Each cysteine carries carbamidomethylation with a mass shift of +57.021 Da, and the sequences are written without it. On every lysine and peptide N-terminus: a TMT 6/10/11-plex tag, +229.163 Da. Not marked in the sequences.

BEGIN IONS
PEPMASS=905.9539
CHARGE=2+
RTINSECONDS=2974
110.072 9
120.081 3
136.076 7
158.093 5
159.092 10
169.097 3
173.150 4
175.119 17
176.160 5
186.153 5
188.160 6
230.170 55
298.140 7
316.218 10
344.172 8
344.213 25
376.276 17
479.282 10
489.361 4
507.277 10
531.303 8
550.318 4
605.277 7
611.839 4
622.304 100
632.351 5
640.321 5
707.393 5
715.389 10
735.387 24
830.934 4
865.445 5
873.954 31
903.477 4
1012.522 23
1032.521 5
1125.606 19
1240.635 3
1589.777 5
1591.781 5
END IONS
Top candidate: NYDIPAEM[+15.9949]TGLWR
Estimated confidence: 99%
Bonds covered: 9 of 12; From protein: Chloride intracellular channel protein 5 (Clic5, Q8BXK9); Protein positions: 204-216; Species: Mus musculus; Observed mass: 1809.893 Da; Stretches of unproven order: P5-A6, G10-W12
Annotated peaks: 175.119 -> y1, 531.303 -> y4, 632.351 -> y5, 344.213 -> b1, 507.277 -> b2, 622.304 -> b3, 735.387 -> b4, 903.477 -> b6, 1032.521 -> b7, 158.093 -> y1-NH3, 344.172 -> y2-NH3, 715.389 -> y6-CH4SO, 1012.522 -> y9-CH4SO, 1125.606 -> y10-CH4SO, 1240.635 -> y11-CH4SO, 605.277 -> b3-NH3, 316.218 -> a1, 479.282 -> a2, 707.393 -> a4, 873.954 -> p-CH4SO²⁺, 169.097 -> internal-PA, 298.140 -> internal-PAE, 136.076 -> imm(Y), 159.092 -> imm(W), 230.170 -> tag ion

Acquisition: The sample was prepared from Mus musculus. Conditions of this sample: strain: C57BL/6 background; material: tibialis anterior muscle; health: mixed: healthy and Duchenne muscular dystrophy models; time: 16 weeks of age; multiplexed genotypes: wild type, mdx, mdx52 (3 mice each); fraction: IEF fraction 35. Cleavage enzyme: trypsin. Run on Q Exactive, fragmented with HCD.